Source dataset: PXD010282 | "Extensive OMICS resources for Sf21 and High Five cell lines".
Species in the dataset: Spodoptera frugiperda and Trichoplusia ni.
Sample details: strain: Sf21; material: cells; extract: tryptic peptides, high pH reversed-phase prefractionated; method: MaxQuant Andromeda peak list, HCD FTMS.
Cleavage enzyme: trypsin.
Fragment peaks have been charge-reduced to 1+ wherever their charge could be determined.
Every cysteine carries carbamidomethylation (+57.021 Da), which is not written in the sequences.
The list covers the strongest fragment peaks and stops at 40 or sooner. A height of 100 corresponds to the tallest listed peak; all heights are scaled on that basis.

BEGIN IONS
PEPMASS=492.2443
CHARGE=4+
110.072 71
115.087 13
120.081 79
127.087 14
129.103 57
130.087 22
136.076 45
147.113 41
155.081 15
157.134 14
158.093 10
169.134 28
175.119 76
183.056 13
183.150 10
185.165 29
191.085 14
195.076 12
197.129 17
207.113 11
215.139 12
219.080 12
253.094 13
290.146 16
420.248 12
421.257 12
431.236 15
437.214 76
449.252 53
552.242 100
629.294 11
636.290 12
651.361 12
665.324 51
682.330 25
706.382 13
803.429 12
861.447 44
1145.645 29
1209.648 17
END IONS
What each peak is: 110.072: imm H, 120.081: imm F, 155.081: b2-CH4SO, 158.093: y1-NH3, 169.134: internal-PV-CO, 175.119: y1, 191.085: a2, 197.129: internal-PV, 219.080: b2, 253.094: internal-DH, 290.146: y2, 431.236: internal-AM(ox)LV, 437.214: y3, 552.242: y4, 629.294: b6-CH4SO, 665.324: y5, 861.447: y7
Best match: M(ox)AM(ox)LVDHFKPVLDFDR
Match probability: 90%
Modified residues: oxidation on M1 and oxidation on M3; Chemical formula: C88H136N22O25S2; Monoisotopic mass: 1964.9488 Da; Matched intensity: 57%; Bond coverage: 7 of 15; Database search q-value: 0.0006; Measured neutral mass: 1964.948 Da